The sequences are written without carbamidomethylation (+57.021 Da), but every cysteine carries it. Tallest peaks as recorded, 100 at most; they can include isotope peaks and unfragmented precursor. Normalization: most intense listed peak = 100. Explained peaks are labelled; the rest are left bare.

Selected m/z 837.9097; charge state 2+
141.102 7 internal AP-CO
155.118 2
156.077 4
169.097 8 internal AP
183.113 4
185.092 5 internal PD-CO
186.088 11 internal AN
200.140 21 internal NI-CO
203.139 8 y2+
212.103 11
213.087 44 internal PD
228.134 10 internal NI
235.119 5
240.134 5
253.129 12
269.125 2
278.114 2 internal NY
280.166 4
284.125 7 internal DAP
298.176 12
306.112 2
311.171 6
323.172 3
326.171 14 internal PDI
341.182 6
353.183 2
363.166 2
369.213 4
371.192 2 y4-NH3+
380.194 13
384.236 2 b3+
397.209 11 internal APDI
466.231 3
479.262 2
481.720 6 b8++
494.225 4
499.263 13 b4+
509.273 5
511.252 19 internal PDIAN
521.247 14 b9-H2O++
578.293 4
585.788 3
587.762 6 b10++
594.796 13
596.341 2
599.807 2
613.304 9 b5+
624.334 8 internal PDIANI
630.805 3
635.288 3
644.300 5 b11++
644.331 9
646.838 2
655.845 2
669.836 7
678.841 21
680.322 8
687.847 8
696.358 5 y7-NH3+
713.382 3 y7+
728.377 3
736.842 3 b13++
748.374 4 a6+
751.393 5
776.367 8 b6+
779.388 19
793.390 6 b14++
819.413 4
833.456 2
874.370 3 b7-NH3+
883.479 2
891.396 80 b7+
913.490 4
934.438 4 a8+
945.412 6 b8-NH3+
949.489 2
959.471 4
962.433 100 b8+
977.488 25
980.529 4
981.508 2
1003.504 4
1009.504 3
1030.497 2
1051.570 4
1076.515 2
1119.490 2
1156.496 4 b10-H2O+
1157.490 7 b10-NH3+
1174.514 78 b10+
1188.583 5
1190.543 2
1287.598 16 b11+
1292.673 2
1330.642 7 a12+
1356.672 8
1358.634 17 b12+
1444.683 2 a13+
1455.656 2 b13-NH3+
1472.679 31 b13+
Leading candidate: NRLDNYDAPDIANIA
Assignment confidence: 0.99
Precursor error: +2.3 ppm
Share of listed intensity explained: 67%
Bonds covered: 11 of 14
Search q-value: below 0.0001
Measured neutral mass: 1673.805 Da
Residues the ladder does not order: N1-L3, P9-D10

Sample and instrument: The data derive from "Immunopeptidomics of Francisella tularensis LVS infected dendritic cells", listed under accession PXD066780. Protease: none. MS instrument: Q Exactive.